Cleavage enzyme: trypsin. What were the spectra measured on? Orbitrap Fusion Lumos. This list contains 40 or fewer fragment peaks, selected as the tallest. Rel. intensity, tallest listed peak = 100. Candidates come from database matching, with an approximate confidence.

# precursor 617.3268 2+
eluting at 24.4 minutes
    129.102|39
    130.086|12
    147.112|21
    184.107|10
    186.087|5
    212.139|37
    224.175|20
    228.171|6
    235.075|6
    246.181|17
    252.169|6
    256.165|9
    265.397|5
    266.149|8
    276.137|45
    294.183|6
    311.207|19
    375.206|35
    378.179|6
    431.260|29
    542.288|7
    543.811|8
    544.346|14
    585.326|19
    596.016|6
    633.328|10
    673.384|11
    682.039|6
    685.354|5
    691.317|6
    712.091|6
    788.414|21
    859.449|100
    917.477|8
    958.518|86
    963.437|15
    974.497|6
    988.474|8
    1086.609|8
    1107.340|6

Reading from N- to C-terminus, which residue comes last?
That is lysine (K).

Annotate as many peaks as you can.
129.102 [y1-H2O], 130.086 [y1-NH3], 147.112 [y1], 186.087 [int(GQ)], 212.139 [b2-CH4SO], 228.171 [y2-H2O], 246.181 [y2], 276.137 [b2], 311.207 [b3-CH4SO], 375.206 [b3], 431.260 [y4], 543.811 [y10^2], 544.346 [y5], 585.326 [p-CH4SO^2], 673.384 [y6], 788.414 [y7], 859.449 [y8], 958.518 [y9], 988.474 [b9], 1086.609 [y10]

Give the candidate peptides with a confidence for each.
M[Oxidation]KVADEIGQVK [high]

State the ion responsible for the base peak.
Assignment for m/z 859.449: y8, i.e. the last 8 residues (ADEIGQVK), charge 1+.

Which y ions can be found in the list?
y1, y2, y4, y5, y6, y7, y8, y9 and y10.